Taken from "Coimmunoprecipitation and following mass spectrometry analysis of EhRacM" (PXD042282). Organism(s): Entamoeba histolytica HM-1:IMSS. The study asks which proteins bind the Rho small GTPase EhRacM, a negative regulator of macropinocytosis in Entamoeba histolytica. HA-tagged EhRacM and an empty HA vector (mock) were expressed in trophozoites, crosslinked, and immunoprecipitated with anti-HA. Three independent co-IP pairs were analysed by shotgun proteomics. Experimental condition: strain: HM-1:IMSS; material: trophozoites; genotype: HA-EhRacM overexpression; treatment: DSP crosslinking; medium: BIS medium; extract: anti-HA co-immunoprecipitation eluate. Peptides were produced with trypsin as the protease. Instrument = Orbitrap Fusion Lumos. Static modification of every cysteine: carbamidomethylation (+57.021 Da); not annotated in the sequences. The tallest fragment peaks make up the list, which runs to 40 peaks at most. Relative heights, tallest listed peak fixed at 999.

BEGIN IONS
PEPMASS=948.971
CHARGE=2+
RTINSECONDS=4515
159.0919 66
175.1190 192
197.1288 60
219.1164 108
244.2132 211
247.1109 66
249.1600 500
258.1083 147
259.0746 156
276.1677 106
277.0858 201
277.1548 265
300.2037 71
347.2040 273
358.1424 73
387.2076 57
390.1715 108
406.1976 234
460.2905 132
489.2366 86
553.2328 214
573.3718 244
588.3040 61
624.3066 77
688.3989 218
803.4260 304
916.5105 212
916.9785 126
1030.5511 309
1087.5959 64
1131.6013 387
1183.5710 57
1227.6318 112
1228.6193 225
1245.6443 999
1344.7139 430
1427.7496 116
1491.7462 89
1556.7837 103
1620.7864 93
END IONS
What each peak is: 175.12 [y1 +R]; 276.17 [y2 +T]; 347.20 [y3 +A]; 460.29 [y4 +L]; 573.37 [y5 +L]; 688.40 [y6 +D]; 803.43 [y7 +D]; 916.51 [y8 +L]; 1030.55 [y9 +N]; 1131.60 [y10 +T]; 1245.64 [y11 +N]; 1344.71 [y12 +V]; 1491.75 [y13 +M(ox)]; 1620.79 [y14 +E]; 277.15 [b2 +YL]; 406.20 [b3 +E]; 553.23 [b4 +M(ox)]; 1227.63 [y11-H2O]; 1228.62 [y11-NH3]; 1427.75 [y13-CH4SO]; 1556.78 [y14-CH4SO]; 489.24 [b4-CH4SO]; 588.30 [b5-CH4SO]; 249.16 [a2]; 916.98 [prec-CH4SO++]; 219.12 [int. M(ox)V-CO]; 247.11 [int. M(ox)V]; 259.07 [int. EM(ox)-H2O]; 277.09 [int. EM(ox)]; 390.17 [int. LEM(ox)]
Possible sequences:
1) YLEM(ox)VNTNLDDLLATR: 0.99
Modified residues: oxidation on M4
Chemical formula: C81H133N21O29S
Calculated mass: 1895.9299 Da
Source protein: Conserved oligomeric Golgi complex subunit 4 N-terminal domain-containing protein (EHI_177590, C4LY13)
Position in protein: 450-465
Protein's organism: Entamoeba histolytica
Neutral mass: 1895.927 Da